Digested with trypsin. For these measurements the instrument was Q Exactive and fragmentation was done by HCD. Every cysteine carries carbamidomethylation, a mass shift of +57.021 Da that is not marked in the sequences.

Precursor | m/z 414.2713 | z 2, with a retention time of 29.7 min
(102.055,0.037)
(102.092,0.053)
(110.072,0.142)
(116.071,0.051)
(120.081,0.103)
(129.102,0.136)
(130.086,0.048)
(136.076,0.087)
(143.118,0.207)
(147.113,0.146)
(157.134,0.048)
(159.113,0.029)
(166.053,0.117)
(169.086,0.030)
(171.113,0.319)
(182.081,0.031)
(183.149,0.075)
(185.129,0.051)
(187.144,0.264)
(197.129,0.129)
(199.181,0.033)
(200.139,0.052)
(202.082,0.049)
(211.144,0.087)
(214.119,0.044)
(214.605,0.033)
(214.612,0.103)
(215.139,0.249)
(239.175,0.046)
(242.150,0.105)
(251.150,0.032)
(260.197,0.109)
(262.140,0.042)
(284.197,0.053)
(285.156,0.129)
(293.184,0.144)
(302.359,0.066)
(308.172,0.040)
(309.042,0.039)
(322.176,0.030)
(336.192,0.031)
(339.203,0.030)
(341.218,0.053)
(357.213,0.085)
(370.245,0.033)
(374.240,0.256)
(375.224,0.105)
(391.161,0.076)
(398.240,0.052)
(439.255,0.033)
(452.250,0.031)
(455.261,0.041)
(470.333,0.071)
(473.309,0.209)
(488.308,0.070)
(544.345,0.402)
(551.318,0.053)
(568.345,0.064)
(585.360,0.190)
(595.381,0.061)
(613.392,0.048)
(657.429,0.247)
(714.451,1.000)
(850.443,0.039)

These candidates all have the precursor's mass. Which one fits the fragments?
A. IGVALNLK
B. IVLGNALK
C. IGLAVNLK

Choose C, IGLAVNLK.

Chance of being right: 99%
Marked peaks:
mz,ion
129.10,y1-18
130.09,y1-17
143.12,a2
147.11,y1
157.13,LA-28 internal
171.11,b2
185.13,LA internal
214.12,VN internal
242.15,GLA internal
260.20,y2
284.20,b3
285.16,AVN internal
341.22,GLAV internal
357.21,y3-17
374.24,y3
398.24,LAVN internal
473.31,y4
544.35,y5
551.32,b6-17
568.35,b6
657.43,y6
714.45,y7